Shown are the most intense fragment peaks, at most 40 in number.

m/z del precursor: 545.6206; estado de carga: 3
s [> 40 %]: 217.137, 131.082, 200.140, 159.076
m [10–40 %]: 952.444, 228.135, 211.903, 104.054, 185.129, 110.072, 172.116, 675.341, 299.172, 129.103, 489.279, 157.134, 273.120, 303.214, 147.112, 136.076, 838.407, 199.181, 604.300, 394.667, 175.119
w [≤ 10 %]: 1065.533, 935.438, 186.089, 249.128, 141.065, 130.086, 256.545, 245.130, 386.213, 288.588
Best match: SANIALINYADGEKR, 0.99
Elemental formula: C70H115N21O24; Calculated monoisotopic mass: 1633.8424 Da; Mass error: -1.5 ppm; Matched intensity: 59%; Bonds covered: 10 of 14; Order not fixed by the main ion series: S1-A2, I4-L6, G12-E13
Explained peaks:
131.082 → a2
136.076 → imm. Y
141.065 → b2-18
157.134 → internal-IA-28
159.076 → b2
175.119 → y1
185.129 → internal-IA
186.089 → internal-AN
200.140 → internal-NI-28
228.135 → internal-NI
273.120 → b3
299.172 → internal-ANI
303.214 → y2
489.279 → y4
604.300 → y5
675.341 → y6
838.407 → y7
952.444 → y8
1065.533 → y9

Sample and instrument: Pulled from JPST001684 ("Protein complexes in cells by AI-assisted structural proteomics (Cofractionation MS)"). Organism(s): Bacillus subtilis subsp. subtilis str. 168. The proteins underwent trypsin digestion. The experiment used Q Exactive as its mass spectrometer.